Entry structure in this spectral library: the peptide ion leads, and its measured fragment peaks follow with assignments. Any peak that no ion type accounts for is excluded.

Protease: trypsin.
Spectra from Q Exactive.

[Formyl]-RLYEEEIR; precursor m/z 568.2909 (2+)
102.0550	18	immonium E
112.0869	13	immonium R-NH3
136.0754	49	immonium Y
157.1078	5	a1
158.0920	22	y1-NH3
175.1186	81	y1
185.1032	28	b1
241.0805	5	internal-EE-H2O
259.0914	6	internal-EE
270.1914	7	a2
271.1752	13	y2-NH3
281.1599	11	b2-NH3
288.2022	100	y2
293.1121	6	internal-YE
417.2449	11	y3
444.2235	6	b3-NH3
461.2488	7	b3
546.2867	19	y4
559.2850	7	precursor-H2O++
562.2965	6	a4
590.2925	18	b4
657.3159	5	y5-H2O
675.3300	24	y5
691.3383	12	a5
719.3340	29	b5
820.3804	34	y6-H2O
838.3907	24	y6
848.3760	52	b6
933.4633	7	y7-H2O
951.4731	11	y7
961.4586	6	b7
Estimated confidence: strong